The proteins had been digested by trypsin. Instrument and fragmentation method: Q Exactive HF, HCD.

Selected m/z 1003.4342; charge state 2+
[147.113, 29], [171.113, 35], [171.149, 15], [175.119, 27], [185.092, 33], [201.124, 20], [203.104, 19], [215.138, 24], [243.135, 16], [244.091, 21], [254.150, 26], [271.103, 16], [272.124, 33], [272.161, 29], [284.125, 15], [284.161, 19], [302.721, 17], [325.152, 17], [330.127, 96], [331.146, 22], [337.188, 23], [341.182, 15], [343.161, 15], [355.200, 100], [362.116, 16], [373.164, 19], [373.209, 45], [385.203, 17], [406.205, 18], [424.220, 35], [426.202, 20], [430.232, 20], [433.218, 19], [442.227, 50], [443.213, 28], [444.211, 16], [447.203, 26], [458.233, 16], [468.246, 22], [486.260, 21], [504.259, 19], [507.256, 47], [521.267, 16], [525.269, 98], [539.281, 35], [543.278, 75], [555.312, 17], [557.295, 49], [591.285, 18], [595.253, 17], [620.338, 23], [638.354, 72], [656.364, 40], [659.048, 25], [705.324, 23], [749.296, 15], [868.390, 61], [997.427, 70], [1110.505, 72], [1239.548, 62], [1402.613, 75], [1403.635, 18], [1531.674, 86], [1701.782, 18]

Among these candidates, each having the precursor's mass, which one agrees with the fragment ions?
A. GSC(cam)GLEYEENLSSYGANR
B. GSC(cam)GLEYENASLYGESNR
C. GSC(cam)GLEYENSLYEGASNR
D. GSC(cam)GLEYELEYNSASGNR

Selected: D, GSC(cam)GLEYELEYNSASGNR. The b and y ions that match come to 7 for A, 7 for B, 8 for C and 13 for D.

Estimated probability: 0.99
Fragment assignments: 175.12 -> y1, 331.15 -> internal C(cam)GL, 362.12 -> b4, 433.22 -> y4, 504.26 -> y5, 591.29 -> y6, 705.32 -> y7, 749.30 -> b7-H2O, 868.39 -> y8, 997.43 -> y9, 1110.51 -> y10, 1239.55 -> y11, 1402.61 -> y12, 1531.67 -> y13, 1701.78 -> y15